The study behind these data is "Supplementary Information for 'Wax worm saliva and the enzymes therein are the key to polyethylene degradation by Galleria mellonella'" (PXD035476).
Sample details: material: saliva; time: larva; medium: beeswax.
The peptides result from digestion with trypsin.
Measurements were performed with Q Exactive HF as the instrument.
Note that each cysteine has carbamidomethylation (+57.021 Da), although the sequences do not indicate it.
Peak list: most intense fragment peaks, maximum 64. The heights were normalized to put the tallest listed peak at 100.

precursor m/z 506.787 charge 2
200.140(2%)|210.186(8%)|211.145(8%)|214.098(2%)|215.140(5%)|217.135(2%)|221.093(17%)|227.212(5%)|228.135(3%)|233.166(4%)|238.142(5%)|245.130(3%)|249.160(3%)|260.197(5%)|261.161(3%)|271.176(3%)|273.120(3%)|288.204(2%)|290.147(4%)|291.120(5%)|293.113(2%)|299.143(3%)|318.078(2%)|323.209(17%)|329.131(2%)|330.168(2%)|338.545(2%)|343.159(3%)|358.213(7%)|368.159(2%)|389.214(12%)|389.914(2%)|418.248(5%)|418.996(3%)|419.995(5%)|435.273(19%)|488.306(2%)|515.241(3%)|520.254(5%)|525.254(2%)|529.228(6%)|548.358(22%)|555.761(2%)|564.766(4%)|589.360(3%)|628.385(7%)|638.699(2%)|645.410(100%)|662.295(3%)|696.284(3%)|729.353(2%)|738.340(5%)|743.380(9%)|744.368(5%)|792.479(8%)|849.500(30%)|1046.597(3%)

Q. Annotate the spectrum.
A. internal PL (211.15) | internal FP-CO (217.14) | b2 (221.09) | internal LF-CO (233.17) | internal FP (245.13) | internal LF (261.16) | y2-NH3 (271.18) | y2 (288.20) | y5++ (323.21) | internal FPL (358.21) | b3 (368.16) | y3-NH3 (418.25) | y3 (435.27) | y4 (548.36) | y5-NH3 (628.39) | y5 (645.41) | y6 (792.48) | y7 (849.50)

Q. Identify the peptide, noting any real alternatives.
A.
#1 YGFPLFIR 0.99

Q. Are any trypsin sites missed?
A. Zero.